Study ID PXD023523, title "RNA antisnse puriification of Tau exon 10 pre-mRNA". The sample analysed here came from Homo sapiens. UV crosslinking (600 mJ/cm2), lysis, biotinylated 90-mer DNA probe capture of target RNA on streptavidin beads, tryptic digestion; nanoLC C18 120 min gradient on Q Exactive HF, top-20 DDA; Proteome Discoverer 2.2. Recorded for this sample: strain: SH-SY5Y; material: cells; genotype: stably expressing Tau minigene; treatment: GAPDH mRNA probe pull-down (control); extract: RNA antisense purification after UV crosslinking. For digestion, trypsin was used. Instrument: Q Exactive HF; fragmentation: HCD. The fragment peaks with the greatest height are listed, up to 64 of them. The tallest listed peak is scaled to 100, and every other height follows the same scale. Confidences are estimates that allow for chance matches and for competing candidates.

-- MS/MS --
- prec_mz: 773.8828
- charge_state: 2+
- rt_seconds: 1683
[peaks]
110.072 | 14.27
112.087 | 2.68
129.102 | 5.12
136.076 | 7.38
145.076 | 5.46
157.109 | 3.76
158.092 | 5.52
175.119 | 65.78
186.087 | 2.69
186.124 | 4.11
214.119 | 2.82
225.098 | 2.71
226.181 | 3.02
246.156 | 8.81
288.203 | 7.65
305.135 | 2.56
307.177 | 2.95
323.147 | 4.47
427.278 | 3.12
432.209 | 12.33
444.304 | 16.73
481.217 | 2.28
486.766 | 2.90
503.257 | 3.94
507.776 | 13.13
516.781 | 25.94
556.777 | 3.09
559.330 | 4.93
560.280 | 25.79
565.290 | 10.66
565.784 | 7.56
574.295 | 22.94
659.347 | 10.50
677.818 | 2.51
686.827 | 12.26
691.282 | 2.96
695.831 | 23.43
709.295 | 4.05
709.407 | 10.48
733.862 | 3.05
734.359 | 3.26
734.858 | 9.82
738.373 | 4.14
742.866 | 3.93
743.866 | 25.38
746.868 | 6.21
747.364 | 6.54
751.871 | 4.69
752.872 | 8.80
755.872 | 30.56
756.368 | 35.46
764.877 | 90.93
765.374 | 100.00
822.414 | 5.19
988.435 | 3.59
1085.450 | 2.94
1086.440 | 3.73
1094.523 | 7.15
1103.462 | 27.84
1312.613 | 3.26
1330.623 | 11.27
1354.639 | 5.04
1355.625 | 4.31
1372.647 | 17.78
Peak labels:
  175.119 y1 +R
  444.304 y3 +LR
  559.330 y4 +D
  516.781 y8++
  574.295 y9++ +D
  214.119 b2 +NV
  988.435 b9
  1103.462 b10 +D
  1372.647 b12 +LR
  686.827 b12++
  157.109 y1-H2O
  158.092 y1-NH3
  427.278 y3-NH3
  507.776 y8-H2O++
  565.290 y9-H2O++
  565.784 y9-NH3++
  1085.450 b10-H2O
  1086.440 b10-NH3
  1354.639 b12-H2O
  1355.625 b12-NH3
  677.818 b12-H2O++
  186.124 a2
  764.877 prec-H2O++
  765.374 prec-NH3++
  112.087 imm. R-NH3
Proposed sequence: NVADDTRSEDLRR - 0.98
Chemical formula: C60H103N23O25; Theoretical neutral mass: 1545.7495 Da; Protein: Serine/arginine-rich splicing factor 10 (SRSF10, O75494); Location: 16-28